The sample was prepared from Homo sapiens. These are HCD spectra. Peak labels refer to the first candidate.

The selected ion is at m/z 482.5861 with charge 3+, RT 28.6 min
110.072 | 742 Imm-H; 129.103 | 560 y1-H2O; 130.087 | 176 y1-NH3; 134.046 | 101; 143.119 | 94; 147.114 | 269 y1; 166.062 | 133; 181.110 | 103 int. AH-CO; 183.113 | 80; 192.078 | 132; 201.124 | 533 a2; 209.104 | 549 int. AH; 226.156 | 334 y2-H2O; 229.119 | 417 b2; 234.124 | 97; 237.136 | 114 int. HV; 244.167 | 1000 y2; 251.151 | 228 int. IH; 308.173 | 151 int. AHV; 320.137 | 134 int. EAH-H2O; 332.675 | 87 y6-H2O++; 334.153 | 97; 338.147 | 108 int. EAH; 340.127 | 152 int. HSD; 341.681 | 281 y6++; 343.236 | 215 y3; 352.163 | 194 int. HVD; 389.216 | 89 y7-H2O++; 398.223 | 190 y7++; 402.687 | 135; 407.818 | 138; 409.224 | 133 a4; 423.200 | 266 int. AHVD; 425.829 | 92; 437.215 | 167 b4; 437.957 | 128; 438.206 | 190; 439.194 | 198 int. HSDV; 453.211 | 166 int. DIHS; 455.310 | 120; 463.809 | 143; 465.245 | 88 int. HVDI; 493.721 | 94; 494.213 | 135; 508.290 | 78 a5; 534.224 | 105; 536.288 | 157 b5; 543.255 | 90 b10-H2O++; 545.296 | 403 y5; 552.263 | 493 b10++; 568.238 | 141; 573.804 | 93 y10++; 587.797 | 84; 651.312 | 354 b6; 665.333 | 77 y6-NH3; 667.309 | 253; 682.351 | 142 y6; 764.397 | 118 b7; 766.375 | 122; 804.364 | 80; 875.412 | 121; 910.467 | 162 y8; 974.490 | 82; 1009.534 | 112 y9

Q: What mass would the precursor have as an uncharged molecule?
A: 1444.736 Da, found by subtracting 1.00728 from the m/z and multiplying the difference by 3.

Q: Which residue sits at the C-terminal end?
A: K (lysine).

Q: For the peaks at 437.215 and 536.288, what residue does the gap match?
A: A gap of 99.073 fits valine (V), residue mass 99.068.

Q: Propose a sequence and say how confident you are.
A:
* VEAHVDIHSDVPK (99%)

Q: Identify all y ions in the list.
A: y1, y2, y3, y5, y6, y7, y8, y9 and y10.

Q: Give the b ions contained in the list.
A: b2, b4, b5, b6, b7 and b10.

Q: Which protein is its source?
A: Protein-arginine deiminase type-1 (PADI1, Q9ULC6), residues 23 to 35.